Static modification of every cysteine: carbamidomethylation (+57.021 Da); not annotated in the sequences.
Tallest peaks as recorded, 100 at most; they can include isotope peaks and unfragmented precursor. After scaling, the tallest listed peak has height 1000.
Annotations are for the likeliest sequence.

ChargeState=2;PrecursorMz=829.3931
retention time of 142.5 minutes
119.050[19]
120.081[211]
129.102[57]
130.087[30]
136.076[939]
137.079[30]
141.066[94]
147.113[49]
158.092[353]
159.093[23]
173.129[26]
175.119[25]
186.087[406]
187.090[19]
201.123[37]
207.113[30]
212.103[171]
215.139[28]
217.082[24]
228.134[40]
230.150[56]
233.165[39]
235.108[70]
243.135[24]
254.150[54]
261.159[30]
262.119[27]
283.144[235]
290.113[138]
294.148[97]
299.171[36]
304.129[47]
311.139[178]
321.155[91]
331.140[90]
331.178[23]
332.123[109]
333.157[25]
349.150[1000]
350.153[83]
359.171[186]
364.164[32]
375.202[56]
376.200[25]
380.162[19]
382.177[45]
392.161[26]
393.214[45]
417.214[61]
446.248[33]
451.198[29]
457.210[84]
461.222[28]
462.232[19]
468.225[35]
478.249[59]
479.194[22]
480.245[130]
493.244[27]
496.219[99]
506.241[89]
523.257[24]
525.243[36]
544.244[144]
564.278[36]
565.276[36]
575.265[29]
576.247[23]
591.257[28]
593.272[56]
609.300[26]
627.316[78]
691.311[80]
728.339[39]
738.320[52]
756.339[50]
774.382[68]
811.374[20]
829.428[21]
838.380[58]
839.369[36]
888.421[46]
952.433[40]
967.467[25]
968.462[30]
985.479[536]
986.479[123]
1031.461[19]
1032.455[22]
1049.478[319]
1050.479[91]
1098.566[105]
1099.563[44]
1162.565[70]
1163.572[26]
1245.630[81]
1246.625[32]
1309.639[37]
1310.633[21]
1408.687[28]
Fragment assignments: 120.081 [immonium F] | 129.102 [y1-H2O+] | 130.087 [y1-NH3+] | 136.076 [immonium Y] | 137.079 [immonium Y M+1] | 147.113 [y1+] | 158.092 [a2+] | 186.087 [b2+] | 187.090 [b2+ M+1] | 207.113 [internal AY-CO] | 212.103 [internal PN] | 230.150 [y2-CH4SO+] | 233.165 [internal FL-CO] | 235.108 [internal AY] | 261.159 [internal FL] | 262.119 [internal NF] | 283.144 [internal YF-CO] | 294.148 [y2+] | 311.139 [internal YF] | 321.155 [a3+] | 331.140 [b3-H2O+] | 332.123 [b3-NH3+] | 349.150 [b3+] | 350.153 [b3+ M+1] | 359.171 [internal PNF] | 382.177 [internal AYF] | 393.214 [y3-CH4SO+] | 457.210 [y3+] | 468.225 [a4+] | 479.194 [b4-NH3+] | 480.245 [y4-CH4SO+] | 493.244 [y8-CH4SO++] | 496.219 [b4+] | 506.241 [internal PNFF] | 525.243 [y8++] | 544.244 [y4+] | 593.272 [internal PNFFS] | 609.300 [b5+] | 627.316 [y5-CH4SO+] | 691.311 [y5+] | 728.339 [y11-NH3++] | 756.339 [internal PNFFSY] | 774.382 [y6-CH4SO+] | 838.380 [y6+] | 888.421 [y7-CH4SO+] | 967.467 [b8+] | 968.462 [b8+ M+1] | 985.479 [y8-CH4SO+] | 986.479 [y8-CH4SO+ M+1] | 1031.461 [y8-H2O+] | 1032.455 [y8-NH3+] | 1049.478 [y8+] | 1050.479 [y8+ M+1] | 1098.566 [y9-CH4SO+] | 1099.563 [y9-CH4SO+ M+1] | 1162.565 [y9+] | 1163.572 [y9+ M+1] | 1245.630 [y10-CH4SO+] | 1246.625 [y10-CH4SO+ M+1] | 1309.639 [y10+] | 1310.633 [y10+ M+1] | 1408.687 [y11-CH4SO+]
Suggested sequence: NAYFLPNFFSYM(+15.99)K
Probability correct: 99%
Elemental formula: C81H108N16O20S
Error: +4.2 ppm
Intensity explained: 84%
Backbone bonds with an ion: 10 of 12
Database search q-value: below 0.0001
Observed mass: 1656.772 Da
Order not shown by the fragments: N1-A2, P6-N7

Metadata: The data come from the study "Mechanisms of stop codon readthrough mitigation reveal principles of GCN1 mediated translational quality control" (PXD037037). Species in the dataset: Caenorhabditis elegans and Homo sapiens. Digest: trypsin. Instrument: Q Exactive HF, HCD.